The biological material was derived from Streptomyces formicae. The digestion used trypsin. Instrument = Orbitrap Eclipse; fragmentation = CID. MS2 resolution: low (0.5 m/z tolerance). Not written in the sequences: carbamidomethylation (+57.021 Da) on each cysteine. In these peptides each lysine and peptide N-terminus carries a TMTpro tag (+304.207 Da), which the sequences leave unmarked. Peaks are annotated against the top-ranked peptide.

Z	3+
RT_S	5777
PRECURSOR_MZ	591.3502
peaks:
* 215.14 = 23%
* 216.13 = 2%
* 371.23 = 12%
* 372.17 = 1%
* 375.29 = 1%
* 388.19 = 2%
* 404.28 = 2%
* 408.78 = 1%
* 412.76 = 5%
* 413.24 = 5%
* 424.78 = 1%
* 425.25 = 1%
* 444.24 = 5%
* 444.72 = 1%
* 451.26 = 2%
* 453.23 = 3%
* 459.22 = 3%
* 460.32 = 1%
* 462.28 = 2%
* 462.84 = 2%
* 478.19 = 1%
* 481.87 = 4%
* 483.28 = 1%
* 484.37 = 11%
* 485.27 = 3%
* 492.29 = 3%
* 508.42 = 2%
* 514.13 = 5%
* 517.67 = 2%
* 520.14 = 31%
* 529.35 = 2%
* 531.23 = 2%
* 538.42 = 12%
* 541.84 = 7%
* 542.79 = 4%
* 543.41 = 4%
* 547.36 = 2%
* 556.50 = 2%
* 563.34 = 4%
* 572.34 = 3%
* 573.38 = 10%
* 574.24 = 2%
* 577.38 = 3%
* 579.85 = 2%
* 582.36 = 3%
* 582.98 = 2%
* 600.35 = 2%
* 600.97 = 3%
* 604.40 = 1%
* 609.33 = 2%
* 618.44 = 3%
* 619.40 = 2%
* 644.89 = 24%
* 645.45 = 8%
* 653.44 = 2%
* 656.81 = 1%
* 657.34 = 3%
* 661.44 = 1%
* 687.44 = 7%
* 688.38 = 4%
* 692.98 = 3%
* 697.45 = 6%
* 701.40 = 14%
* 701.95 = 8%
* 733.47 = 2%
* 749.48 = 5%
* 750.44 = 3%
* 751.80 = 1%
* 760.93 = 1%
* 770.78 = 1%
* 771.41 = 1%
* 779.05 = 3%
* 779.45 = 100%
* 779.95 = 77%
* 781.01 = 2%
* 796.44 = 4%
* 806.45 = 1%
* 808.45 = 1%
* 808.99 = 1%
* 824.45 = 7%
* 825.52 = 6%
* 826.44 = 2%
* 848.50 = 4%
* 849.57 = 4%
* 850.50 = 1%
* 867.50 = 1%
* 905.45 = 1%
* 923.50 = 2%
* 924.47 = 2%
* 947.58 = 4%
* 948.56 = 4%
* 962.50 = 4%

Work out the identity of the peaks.
y2+ 215.14 | y3+ 371.23 | y4+ 484.37 | y6+ 697.45 | y10++ 520.14 | b6+ 962.50 | b7++ 538.42 | b9++ 644.89 | b10++ 701.40 | b11++ 779.45 | y3+ isotope 372.17 | y4+ isotope 485.27

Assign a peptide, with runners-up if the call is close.
WLETAGINVLRPV
Match probability: 99%

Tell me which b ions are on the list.
b6, b7, b9, b10 and b11.

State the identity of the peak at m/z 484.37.
The identity of the m/z 484.37 peak is y4+: the last 4 residues (LRPV), charge 1+.